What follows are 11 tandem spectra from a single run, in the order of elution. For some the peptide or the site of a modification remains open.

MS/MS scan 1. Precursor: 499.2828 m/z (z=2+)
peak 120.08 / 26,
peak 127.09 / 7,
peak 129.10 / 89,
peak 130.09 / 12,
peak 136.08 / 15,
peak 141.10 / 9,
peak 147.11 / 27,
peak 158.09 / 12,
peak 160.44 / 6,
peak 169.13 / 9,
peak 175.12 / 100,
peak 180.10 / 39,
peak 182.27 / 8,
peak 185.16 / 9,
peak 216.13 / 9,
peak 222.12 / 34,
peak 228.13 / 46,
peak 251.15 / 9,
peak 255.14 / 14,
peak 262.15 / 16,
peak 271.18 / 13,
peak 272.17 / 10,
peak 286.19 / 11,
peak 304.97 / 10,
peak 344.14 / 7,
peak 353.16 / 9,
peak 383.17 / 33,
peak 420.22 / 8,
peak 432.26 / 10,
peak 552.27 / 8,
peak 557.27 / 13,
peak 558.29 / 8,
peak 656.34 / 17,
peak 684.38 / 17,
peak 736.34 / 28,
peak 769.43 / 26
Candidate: unassigned

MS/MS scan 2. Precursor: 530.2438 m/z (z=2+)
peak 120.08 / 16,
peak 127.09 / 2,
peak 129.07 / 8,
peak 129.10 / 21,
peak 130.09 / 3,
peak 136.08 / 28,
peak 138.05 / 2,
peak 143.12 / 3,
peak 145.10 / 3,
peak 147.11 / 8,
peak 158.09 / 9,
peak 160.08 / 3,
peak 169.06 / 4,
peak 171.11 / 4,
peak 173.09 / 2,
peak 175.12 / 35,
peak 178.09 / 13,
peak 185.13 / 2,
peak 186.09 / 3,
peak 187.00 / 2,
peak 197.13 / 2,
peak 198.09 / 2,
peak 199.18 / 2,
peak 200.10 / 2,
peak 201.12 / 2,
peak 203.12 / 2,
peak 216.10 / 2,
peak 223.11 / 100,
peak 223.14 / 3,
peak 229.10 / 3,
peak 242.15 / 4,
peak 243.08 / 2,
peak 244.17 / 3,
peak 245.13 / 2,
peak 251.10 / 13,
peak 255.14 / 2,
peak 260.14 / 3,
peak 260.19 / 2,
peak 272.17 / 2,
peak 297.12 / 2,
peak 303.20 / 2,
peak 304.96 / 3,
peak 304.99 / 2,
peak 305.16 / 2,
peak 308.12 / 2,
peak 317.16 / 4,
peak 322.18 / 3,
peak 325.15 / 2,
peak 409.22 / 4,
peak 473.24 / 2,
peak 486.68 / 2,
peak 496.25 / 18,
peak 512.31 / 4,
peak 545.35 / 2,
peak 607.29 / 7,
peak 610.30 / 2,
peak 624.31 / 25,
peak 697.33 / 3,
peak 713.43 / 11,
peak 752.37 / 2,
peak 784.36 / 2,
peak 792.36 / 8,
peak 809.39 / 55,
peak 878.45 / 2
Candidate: unidentified

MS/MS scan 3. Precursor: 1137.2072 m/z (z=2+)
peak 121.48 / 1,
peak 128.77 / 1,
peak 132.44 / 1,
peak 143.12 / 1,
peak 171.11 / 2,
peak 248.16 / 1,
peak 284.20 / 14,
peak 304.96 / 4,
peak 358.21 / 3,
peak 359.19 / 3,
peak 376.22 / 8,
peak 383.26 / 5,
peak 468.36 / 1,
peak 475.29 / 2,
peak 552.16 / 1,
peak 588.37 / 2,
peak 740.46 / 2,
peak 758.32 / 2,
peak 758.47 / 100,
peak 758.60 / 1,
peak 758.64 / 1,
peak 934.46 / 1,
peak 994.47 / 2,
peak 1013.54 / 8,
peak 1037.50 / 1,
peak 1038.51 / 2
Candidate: unknown

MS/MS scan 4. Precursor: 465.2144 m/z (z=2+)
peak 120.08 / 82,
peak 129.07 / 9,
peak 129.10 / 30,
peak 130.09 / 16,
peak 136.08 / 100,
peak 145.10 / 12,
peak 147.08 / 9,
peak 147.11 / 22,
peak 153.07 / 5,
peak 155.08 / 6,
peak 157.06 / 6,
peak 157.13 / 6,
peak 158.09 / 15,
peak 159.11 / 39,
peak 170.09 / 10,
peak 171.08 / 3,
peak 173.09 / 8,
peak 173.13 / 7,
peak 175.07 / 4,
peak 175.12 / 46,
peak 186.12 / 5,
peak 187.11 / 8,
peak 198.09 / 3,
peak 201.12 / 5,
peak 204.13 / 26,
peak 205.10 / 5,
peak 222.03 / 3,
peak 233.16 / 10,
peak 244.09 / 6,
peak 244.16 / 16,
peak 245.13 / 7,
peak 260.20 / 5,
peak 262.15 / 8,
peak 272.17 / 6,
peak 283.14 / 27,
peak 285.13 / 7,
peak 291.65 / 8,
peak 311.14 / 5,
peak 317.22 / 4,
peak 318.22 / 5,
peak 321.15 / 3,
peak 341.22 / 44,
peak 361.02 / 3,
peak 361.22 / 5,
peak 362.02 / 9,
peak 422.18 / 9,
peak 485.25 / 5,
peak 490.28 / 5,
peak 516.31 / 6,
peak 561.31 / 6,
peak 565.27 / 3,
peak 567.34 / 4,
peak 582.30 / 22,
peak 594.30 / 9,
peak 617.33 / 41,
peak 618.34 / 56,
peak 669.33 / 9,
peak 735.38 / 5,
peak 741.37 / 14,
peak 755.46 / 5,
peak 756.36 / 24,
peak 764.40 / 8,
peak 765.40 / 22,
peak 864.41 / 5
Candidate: not identified

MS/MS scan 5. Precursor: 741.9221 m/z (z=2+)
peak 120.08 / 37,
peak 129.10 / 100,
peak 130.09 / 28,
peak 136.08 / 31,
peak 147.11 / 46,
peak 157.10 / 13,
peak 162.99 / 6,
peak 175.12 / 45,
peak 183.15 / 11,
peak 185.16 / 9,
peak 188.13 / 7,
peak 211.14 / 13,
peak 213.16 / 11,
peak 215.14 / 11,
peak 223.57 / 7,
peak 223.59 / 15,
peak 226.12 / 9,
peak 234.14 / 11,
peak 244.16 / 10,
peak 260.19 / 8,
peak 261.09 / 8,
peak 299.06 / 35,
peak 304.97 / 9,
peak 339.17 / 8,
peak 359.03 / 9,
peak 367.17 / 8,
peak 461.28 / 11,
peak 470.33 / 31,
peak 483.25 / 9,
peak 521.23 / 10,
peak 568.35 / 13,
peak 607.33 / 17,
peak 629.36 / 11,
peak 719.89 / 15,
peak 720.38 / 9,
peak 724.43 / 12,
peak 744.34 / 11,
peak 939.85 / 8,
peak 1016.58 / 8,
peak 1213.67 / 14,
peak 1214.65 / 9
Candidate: unknown

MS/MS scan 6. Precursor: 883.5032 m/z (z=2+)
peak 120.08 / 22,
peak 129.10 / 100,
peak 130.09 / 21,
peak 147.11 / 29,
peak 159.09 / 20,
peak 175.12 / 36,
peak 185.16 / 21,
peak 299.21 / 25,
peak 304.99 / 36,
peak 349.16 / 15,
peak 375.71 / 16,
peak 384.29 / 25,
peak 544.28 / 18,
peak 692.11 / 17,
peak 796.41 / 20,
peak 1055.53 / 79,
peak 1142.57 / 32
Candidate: KGLILVSPPITEEQNK
Certainty: 0.90
Chemical formula: C79H136N20O25 | Intensity explained: 54% | Organism: Mus musculus
Annotation:
peak 120.08 / 22 ?,
peak 129.10 / 100 y1-H2O,
peak 130.09 / 21 y1-NH3,
peak 147.11 / 29 y1,
peak 159.09 / 20 ?,
peak 175.12 / 36 ?,
peak 185.16 / 21 ?,
peak 299.21 / 25 b3,
peak 304.99 / 36 ?,
peak 349.16 / 15 ?,
peak 375.71 / 16 ?,
peak 384.29 / 25 ?,
peak 544.28 / 18 ?,
peak 692.11 / 17 ?,
peak 796.41 / 20 ?,
peak 1055.53 / 79 y9,
peak 1142.57 / 32 y10

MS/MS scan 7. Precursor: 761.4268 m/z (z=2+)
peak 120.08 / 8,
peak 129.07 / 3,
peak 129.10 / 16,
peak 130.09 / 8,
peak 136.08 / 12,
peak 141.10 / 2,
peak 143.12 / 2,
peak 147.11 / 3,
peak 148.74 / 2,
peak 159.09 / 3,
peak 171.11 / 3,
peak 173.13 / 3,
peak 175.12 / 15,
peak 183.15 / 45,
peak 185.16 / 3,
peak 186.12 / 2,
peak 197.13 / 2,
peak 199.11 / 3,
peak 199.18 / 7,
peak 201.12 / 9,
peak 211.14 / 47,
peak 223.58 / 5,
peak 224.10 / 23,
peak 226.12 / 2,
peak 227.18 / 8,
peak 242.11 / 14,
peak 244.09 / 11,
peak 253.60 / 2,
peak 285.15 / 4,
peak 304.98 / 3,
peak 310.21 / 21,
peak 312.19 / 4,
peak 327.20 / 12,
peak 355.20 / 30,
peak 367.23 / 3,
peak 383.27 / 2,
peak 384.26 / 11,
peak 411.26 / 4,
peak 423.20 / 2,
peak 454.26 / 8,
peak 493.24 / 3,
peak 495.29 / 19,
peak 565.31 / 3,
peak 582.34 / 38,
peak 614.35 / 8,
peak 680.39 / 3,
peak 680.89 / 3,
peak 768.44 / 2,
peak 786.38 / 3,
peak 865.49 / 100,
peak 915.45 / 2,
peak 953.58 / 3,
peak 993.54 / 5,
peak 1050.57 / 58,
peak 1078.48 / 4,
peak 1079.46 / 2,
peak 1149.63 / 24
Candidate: unknown

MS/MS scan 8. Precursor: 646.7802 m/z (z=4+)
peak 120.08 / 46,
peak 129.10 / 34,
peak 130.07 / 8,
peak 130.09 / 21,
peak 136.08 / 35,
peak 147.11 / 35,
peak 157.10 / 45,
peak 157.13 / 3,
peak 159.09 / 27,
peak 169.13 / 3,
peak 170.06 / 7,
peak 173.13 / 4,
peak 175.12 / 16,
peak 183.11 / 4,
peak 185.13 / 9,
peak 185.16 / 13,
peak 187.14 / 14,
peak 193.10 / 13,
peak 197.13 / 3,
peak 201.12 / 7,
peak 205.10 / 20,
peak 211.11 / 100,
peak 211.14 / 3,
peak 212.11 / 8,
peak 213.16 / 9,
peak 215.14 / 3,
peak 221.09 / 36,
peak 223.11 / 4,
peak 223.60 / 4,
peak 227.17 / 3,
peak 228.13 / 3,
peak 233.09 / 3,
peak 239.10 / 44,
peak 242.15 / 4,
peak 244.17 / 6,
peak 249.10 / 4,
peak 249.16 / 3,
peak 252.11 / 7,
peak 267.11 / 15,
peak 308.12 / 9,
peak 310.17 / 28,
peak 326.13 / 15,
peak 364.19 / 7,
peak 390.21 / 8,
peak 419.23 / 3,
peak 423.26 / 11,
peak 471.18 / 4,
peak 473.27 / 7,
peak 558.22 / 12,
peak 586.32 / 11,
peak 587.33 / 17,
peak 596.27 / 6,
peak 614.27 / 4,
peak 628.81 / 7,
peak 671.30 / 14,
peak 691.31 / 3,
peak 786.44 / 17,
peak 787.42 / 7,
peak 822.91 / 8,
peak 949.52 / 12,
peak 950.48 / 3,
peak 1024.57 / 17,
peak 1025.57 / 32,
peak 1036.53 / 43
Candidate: no reliable match

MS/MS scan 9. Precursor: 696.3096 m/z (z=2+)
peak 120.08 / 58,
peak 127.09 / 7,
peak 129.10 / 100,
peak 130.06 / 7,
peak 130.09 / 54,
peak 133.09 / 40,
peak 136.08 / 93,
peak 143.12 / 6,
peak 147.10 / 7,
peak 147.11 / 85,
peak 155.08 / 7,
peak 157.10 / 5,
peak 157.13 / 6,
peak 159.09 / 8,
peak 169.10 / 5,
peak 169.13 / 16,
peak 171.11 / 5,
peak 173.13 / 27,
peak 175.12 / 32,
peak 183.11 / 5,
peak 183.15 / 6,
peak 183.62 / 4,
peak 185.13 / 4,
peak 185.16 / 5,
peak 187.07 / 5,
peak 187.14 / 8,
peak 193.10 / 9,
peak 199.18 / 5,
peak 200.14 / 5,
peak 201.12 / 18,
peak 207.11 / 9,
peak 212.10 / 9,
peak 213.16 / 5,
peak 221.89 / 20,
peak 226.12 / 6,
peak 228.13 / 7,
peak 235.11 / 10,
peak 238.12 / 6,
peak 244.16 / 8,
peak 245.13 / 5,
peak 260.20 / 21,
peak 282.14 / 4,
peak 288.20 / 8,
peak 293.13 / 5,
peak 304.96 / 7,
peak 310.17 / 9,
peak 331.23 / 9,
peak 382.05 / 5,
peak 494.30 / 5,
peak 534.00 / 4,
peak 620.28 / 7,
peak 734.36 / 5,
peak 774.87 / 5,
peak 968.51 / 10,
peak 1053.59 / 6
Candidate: no confident match

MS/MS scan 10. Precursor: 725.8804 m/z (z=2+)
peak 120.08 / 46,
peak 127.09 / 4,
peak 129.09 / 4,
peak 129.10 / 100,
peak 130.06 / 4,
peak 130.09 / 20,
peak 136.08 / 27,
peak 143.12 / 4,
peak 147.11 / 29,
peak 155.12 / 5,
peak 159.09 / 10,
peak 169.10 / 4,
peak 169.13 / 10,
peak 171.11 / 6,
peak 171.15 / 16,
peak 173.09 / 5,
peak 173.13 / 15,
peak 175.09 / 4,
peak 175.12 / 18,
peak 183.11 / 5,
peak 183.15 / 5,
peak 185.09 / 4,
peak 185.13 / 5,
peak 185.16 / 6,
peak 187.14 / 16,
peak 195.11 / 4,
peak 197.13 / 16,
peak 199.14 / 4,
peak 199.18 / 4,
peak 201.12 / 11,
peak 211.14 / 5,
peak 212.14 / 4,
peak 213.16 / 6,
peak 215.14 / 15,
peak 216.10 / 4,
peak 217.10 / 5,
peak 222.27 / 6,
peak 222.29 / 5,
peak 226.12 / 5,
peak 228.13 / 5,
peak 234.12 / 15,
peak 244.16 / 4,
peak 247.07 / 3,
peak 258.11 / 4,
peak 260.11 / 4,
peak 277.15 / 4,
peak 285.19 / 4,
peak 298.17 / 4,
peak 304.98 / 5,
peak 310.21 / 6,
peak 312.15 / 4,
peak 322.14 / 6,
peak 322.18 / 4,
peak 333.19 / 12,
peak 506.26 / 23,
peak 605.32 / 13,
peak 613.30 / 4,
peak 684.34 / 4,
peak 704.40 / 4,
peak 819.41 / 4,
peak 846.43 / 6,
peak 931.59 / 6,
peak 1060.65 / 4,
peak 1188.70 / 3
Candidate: not identified

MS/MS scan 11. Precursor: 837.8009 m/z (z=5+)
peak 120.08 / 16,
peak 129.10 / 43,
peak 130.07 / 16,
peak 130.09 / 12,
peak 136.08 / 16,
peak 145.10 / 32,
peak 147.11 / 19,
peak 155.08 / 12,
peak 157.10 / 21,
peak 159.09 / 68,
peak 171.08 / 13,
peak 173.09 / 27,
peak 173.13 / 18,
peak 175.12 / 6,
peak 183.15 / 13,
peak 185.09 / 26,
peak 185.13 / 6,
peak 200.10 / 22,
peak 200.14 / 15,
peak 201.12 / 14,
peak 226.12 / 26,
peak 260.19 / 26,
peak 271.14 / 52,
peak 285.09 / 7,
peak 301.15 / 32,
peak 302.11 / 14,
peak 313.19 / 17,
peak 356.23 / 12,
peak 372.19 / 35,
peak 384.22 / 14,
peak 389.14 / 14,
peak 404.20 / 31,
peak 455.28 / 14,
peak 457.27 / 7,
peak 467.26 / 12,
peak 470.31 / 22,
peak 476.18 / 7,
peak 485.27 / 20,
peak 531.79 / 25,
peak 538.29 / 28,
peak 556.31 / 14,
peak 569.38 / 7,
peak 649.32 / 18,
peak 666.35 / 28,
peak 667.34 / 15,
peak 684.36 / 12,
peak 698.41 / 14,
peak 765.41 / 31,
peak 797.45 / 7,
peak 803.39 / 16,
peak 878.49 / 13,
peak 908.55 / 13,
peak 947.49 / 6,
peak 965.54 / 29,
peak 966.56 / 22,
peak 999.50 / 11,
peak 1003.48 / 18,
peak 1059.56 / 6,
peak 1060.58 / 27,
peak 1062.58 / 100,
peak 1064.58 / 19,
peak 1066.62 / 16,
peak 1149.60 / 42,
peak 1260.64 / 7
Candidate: no peptide assigned

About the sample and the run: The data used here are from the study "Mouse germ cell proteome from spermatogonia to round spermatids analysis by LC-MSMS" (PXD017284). Sample organism: Mus musculus. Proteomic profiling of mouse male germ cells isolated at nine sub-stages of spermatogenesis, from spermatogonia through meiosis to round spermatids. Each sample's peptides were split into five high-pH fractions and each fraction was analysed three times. Experimental condition: material: male germ cells; fraction: fraction 4. The sample was digested using trypsin. The instrument was Q Exactive HF, and the fragmentation method was HCD.